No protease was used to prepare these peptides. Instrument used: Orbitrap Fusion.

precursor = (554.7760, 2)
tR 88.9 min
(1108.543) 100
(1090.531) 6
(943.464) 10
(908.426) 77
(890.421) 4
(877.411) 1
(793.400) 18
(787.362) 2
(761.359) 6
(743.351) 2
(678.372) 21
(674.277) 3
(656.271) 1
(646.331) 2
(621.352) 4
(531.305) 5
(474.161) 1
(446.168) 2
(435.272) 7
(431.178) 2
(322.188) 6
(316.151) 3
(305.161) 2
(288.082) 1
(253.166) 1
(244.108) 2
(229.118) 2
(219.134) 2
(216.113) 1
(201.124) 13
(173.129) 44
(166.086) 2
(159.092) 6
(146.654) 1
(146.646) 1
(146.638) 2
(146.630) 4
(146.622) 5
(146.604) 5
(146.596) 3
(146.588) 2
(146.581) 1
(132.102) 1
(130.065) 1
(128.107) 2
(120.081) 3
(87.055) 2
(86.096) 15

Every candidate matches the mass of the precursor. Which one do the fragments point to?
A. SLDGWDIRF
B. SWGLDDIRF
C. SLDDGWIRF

C, sequence SLDDGWIRF.

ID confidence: 0.99
Assignments: y1 166.09, y2 322.19, y3 435.27, y4 621.35, y5 678.37, y6 793.40, y7 908.43, b2 201.12, b3 316.15, b4 431.18, b6 674.28, b7 787.36, b8 943.46, y2-NH3 305.16, y7-H2O 890.42, b6-H2O 656.27, a2 173.13, parent 1108.54, internal-GW-CO 216.11, internal-LD 229.12, internal-GW 244.11, internal-DDG 288.08, internal-DDGW 474.16, L/I immonium 86.10, F immonium 120.08, W immonium 159.09